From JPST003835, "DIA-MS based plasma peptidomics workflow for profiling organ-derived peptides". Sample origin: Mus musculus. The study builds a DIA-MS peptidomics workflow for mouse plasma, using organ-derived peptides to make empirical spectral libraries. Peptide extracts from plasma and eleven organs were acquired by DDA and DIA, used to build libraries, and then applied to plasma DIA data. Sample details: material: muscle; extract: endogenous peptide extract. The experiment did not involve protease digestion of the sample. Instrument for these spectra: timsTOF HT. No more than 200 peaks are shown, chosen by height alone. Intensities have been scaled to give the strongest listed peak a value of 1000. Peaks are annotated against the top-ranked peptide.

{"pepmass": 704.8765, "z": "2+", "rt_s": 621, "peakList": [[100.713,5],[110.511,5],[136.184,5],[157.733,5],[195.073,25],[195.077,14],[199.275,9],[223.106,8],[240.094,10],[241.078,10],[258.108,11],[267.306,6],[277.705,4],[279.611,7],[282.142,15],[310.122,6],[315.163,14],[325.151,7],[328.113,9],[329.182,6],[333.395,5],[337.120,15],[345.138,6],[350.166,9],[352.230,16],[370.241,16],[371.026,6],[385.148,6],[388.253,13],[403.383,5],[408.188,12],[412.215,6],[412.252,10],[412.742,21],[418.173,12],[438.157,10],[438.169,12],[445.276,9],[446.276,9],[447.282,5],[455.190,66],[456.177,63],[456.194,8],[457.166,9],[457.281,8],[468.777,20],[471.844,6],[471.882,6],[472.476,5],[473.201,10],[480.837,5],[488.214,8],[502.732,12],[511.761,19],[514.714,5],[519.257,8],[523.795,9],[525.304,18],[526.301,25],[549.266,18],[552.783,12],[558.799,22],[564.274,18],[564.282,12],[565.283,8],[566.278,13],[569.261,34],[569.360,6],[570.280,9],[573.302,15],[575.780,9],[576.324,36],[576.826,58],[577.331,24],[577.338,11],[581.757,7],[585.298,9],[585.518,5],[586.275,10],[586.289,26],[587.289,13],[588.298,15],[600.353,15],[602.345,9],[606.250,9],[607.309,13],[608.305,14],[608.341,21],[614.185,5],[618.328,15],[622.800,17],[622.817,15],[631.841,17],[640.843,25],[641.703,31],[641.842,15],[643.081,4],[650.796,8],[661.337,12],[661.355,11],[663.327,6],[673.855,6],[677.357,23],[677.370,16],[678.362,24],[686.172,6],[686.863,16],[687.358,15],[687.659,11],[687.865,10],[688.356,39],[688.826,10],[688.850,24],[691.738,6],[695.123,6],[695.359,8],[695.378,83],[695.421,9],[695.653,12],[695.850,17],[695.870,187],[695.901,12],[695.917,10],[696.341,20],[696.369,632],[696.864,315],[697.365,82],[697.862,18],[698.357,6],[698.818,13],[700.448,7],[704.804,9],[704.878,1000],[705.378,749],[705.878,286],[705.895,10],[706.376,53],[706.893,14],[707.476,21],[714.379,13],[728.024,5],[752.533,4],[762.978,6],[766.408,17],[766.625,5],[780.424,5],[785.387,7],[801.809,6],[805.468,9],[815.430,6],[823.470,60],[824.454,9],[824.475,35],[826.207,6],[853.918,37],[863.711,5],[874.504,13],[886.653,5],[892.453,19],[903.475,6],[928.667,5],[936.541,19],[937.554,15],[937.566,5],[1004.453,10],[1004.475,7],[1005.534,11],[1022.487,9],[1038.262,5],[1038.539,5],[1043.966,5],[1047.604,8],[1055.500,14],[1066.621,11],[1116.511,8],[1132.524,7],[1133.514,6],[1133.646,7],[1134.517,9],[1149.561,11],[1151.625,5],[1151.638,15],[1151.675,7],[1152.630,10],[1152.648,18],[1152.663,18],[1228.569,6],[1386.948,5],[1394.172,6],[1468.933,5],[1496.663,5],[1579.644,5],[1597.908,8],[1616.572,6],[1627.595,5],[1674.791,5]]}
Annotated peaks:
| m/z | ion |
|---|---|
| 388.253 | y3 +QLK |
| 445.276 | y4 +G |
| 608.341 | y5 +Y |
| 695.378 | y6 +S |
| 823.470 | y7 +K |
| 936.541 | y8 +I |
| 468.777 | y8 2+ |
| 1151.638 | y10 +SQ |
| 576.324 | y10 2+ |
| 640.843 | y11 2+ +E |
| 258.108 | b2 +QE |
| 345.138 | b3 +S |
| 473.201 | b4 +Q |
| 586.289 | b5 +I |
| 714.379 | b6 +K |
| 1149.561 | b10 |
| 677.357 | y6-H2O |
| 805.468 | y7-H2O |
| 523.795 | y9-H2O 2+ |
| 1133.646 | y10-H2O |
| 631.841 | y11-H2O 2+ |
| 240.094 | b2-H2O |
| 241.078 | b2-NH3 |
| 328.113 | b3-NH3 |
| 455.190 | b4-H2O |
| 456.177 | b4-NH3 |
| 569.261 | b5-NH3 |
| 1004.453 | b9-NH3 |
| 502.732 | b9-NH3 2+ |
| 1132.524 | b10-NH3 |
| 566.278 | b10-H2O 2+ |
| 622.817 | b11-H2O 2+ |
| 695.870 | parent-H2O 2+ |
| 696.369 | parent-NH3 2+ |
| 704.878 | parent 2+ |
| 329.182 | int. SQI |
| 456.194 | b4-H2O iso1 |
| 587.289 | b5 iso1 |
| 696.864 | parent-NH3 2+ iso1 |
| 697.365 | parent-NH3 2+ iso2 |
| 697.862 | parent-NH3 2+ iso3 |
| 705.378 | parent 2+ iso1 |
| 705.878 | parent 2+ iso2 |
| 706.376 | parent 2+ iso3 |
| 824.475 | y7 iso1 |
| 1152.648 | y10 iso1 |
Peptide call: QESQIKSYGQLK, 0.99
Elemental formula: C61H101N17O21
Error: +1.9 ppm
Matched intensity: 72%
Backbone bonds with an ion: 10 of 11
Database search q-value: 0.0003
Precursor neutral mass: 1407.738 Da
Residues the ladder does not order: L11-K12